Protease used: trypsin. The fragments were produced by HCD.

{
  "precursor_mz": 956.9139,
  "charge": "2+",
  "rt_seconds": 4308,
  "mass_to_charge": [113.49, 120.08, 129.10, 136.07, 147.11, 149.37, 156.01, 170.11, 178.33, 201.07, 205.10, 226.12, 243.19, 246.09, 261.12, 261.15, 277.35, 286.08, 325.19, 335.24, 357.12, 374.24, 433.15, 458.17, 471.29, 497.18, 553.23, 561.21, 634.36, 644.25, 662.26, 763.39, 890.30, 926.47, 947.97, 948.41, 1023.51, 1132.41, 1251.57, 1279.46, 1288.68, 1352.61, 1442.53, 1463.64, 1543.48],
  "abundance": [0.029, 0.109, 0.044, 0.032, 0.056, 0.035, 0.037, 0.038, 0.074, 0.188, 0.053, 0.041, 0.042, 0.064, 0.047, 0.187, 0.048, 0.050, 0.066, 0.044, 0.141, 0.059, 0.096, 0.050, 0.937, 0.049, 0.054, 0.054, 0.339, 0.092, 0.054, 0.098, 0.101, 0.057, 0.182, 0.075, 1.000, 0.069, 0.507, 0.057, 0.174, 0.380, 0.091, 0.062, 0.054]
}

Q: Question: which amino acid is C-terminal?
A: Lysine (K)

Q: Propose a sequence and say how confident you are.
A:
1) FGC[+125.0477]QTC[+125.0477]PYEYPLNK	0.99

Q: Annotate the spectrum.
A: 120.08 F immonium; 129.10 y1-H2O+; 136.07 Y immonium; 147.11 y1+; 205.10 b2+; 261.12 int(PY); 261.15 y2+; 286.08 int(GC[+125.0477]); 325.19 int(PLN); 357.12 int(C[+125.0477]Q); 374.24 y3+; 433.15 b3+; 458.17 int(C[+125.0477]QT); 471.29 y4+; 553.23 int(PYEY); 561.21 b4+; 634.36 y5+; 644.25 b5-H2O+; 662.26 b5+; 926.47 y7+; 1023.51 y8+; 1132.41 b8-H2O+; 1251.57 y9+; 1279.46 b9+; 1352.61 y10+; 1442.53 b10+; 1463.64 y11-NH3+

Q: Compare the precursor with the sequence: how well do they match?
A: Calculation gives m/z 956.9159, hence an error of -2.0 ppm.